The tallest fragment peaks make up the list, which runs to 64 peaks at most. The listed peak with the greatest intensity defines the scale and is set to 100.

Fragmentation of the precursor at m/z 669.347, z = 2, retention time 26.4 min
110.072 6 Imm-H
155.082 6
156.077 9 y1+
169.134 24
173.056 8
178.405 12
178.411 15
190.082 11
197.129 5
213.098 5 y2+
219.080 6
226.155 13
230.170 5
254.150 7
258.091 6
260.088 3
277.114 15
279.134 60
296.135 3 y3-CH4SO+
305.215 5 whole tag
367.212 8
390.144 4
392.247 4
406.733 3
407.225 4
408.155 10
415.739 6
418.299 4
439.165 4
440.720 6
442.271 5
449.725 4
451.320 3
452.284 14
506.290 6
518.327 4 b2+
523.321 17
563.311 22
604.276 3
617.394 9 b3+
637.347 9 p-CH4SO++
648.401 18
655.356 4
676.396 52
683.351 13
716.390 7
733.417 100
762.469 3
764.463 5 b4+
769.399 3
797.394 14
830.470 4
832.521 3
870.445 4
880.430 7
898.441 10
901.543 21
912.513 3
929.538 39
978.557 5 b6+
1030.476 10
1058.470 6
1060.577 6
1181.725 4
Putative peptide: (+304.21)-NVVFVDM(+15.99)GH (70%); or another sequence or form (30%)

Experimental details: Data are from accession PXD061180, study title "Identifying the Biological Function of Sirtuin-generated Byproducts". The sample under study is from Homo sapiens. The sample: strain: HCT116; material: cell lysate; extract: soluble fraction after 48-58 °C heat gradient; multiplexed treatments: water control, O-acetyl-ADP-ribose, ADP-ribose, nicotinamide, NAD, AMP (1 mM each). Cleavage enzyme: trypsin. For these measurements the instrument was Orbitrap Fusion Lumos and fragmentation was done by HCD.